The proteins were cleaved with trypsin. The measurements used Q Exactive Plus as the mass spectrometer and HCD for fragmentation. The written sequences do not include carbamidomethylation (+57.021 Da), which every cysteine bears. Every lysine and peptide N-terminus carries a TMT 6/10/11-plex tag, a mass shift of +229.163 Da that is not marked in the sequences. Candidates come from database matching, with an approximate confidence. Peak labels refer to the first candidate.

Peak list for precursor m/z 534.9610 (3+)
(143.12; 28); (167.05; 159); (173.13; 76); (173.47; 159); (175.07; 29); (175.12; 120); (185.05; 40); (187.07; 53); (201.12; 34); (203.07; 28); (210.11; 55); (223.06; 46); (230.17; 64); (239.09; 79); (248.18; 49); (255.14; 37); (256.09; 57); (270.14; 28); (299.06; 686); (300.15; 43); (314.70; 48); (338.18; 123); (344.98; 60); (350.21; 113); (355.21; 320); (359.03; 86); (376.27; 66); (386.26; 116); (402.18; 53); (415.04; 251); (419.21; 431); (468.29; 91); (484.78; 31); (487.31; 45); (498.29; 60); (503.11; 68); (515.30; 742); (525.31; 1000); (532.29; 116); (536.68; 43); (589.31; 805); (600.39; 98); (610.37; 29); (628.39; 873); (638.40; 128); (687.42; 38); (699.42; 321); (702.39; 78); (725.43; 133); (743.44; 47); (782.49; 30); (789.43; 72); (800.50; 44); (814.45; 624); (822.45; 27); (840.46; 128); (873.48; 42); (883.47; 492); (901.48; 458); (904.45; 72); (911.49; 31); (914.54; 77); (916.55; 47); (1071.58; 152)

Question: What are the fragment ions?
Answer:
mz,ion
175.12,y1 +R
419.21,y3 +PM[Oxidation]
210.11,y3++
532.29,y4 +L
589.31,y5 +G
702.39,y6 +L
789.43,y7 +S
904.45,y8 +D
386.26,b2 +GV
515.30,b3 +E
628.39,b4 +L
699.42,b5 +A
814.45,b6 +D
901.48,b7 +S
1071.58,b9 +LG
355.21,y3-CH4SO
402.18,y3-NH3
468.29,y4-CH4SO
525.31,y5-CH4SO
638.40,y6-CH4SO
725.43,y7-CH4SO
840.46,y8-CH4SO
911.49,y9-CH4SO
610.37,b4-H2O
883.47,b7-H2O
487.31,a3
600.39,a4
873.48,a7
173.13,internal SL-CO
175.07,internal DS-CO
185.05,internal DS-H2O
187.07,internal AD
201.12,internal SL
203.07,internal DS
300.15,internal LAD
230.17,whole tag

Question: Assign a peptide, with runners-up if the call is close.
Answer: {"GVELADSLGLPM[Oxidation]R": "99%"}

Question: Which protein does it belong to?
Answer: N-acetyltransferase-like protein (CTHT_0055410, G0SC02, Chaetomium thermophilum), residues 171 to 183.